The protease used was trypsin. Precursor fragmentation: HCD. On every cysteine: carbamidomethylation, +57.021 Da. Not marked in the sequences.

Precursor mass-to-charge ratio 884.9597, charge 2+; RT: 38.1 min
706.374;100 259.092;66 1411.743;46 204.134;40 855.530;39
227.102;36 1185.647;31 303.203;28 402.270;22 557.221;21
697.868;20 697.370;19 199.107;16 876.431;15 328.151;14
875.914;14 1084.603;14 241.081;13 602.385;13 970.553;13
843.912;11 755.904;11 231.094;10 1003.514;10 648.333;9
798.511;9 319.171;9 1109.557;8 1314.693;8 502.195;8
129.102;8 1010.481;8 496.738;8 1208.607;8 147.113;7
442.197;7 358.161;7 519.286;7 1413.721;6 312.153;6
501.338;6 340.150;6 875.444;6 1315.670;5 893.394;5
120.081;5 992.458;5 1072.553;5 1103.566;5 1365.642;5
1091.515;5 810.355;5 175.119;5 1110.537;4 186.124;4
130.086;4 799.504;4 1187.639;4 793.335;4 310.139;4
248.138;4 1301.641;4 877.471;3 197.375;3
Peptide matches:
1. EEVPETNDGPVTVVVGK, very likely, 90%
PTMs: none
Theoretical neutral mass: 1767.8891 Da
Mass error: +8.9 ppm
Share of listed intensity explained: 76%
Bonds covered: 14 of 16
Neutral mass: 1767.905 Da
Termini: one end was not made by the enzyme
Residues whose order the peaks leave open: P10-V11
Peak annotations: 129.102 [y1-H2O], 130.086 [y1-NH3], 147.113 [y1], 186.124 [y2-H2O], 199.107 [internal-PE-CO], 204.134 [y2], 227.102 [internal-PE], 231.094 [a2], 241.081 [b2-H2O], 259.092 [b2], 303.203 [y3], 310.139 [internal-PET-H2O], 328.151 [internal-PET], 340.150 [b3-H2O], 358.161 [b3], 402.270 [y4], 501.338 [y5], 557.221 [internal-PETND], 602.385 [y6], 697.370 [y14-H2O²⁺], 697.868 [y14-NH3²⁺], 706.374 [y14²⁺], 755.904 [y15²⁺], 798.511 [y8], 855.530 [y9], 876.431 [prec-NH3²⁺], 970.553 [y10], 1084.603 [y11], 1185.647 [y12], 1314.693 [y13], 1411.743 [y14]